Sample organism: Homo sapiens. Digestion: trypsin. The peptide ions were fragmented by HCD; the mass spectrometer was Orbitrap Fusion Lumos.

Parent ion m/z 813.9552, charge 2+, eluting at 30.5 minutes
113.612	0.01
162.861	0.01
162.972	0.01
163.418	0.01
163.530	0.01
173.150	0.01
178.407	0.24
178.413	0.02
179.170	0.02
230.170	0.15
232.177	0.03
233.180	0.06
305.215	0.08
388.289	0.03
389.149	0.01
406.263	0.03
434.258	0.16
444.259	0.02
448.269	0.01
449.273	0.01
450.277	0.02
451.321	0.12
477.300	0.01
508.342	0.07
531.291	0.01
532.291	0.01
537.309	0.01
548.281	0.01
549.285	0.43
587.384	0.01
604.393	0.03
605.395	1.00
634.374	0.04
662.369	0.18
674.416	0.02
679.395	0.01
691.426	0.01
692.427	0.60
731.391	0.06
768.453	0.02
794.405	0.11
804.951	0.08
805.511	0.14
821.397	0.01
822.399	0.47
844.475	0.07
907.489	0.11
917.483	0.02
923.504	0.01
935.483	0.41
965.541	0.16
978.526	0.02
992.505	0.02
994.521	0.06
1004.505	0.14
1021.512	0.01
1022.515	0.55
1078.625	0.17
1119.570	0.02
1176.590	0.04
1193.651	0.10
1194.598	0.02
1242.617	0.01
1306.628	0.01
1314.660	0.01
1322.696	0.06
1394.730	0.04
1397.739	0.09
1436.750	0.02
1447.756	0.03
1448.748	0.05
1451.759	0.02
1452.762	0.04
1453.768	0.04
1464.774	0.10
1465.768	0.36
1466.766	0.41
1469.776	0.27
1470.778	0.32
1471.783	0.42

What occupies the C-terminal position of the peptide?
Lysine, written K.

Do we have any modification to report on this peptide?
Yes. Reportable: a TMTpro tag on the N-terminus, carbamidomethylation on C4 and a TMTpro tag on K9.

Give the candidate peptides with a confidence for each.
[TMTpro]-EDLC[Carbamidomethyl]ISPGK[TMTpro] [0.99]

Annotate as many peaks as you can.
m/z 605.395: y3
m/z 692.427: y4
m/z 1022.515: b6
m/z 822.399: b4
m/z 549.285: b2
m/z 935.483: b5
m/z 662.369: b3
m/z 1078.625: y7
m/z 965.541: y6
m/z 434.258: b1
m/z 1004.505: b6-H2O
m/z 805.511: y5
m/z 451.321: y1
m/z 794.405: a4
m/z 907.489: a5
m/z 1193.651: y8
m/z 804.951: precursor-H2O++
m/z 305.215: whole tag
m/z 508.342: y2
m/z 994.521: a6
m/z 1176.590: b8
m/z 634.374: a3
m/z 406.263: a1
m/z 674.416: y4-H2O
m/z 1119.570: b7
m/z 389.149: internal-DLC[Carbamidomethyl]
m/z 587.384: y3-H2O

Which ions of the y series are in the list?
y1, y2, y3, y4, y5, y6, y7 and y8.

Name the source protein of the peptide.
Exosome complex component RRP43 (EXOSC8, Q96B26), residues 122 to 130.

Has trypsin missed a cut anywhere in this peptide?
Zero.

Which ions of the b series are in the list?
b1, b2, b3, b4, b5, b6, b7 and b8.